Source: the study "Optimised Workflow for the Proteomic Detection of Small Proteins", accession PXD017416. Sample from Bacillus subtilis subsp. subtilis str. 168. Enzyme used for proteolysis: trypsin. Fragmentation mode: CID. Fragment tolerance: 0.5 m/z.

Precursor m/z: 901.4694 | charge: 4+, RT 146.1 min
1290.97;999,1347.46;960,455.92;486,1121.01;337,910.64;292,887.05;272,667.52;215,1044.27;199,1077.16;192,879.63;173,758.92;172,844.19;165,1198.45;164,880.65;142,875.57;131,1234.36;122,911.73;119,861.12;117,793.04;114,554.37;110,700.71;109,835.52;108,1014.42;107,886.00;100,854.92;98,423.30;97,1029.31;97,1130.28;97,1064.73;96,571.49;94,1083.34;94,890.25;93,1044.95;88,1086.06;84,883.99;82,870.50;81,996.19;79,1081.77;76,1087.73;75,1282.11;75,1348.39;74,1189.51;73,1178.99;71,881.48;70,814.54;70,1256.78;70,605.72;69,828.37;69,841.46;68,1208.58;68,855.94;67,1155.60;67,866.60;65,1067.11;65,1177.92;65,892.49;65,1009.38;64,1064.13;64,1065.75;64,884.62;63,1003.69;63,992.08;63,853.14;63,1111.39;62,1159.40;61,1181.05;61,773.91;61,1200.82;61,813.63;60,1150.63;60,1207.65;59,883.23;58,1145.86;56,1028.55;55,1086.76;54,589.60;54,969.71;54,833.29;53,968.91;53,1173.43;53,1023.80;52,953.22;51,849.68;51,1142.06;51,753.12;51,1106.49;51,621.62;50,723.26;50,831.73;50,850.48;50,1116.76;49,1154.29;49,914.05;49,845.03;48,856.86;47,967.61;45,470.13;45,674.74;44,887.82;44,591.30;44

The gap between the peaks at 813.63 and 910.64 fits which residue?
Observed 97.01, residue mass 97.05, matched to proline (P).

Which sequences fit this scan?
  DVTGFVLGGHGDDM[+15.9949]VPLVRYSYAGGIPLETLIPK [0.98]

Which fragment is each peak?
m/z 571.49: y5
m/z 813.63: y7
m/z 910.64: y8
m/z 455.92: y8^2
m/z 1208.58: y12
m/z 1044.27: y19^2
m/z 1130.28: y32^3
m/z 1155.60: b12
m/z 758.92: b15^2
m/z 1198.45: b22^2
m/z 1290.97: b25^2
m/z 861.12: b25^3
m/z 1347.46: b26^2
m/z 1121.01: b32^3
m/z 554.37: y5-NH3
m/z 854.92: b17-H2O^2 or b25-H2O^3
m/z 911.73: y8 iso1

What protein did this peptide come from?
Malate dehydrogenase (mdh, P49814), residues 171 to 204.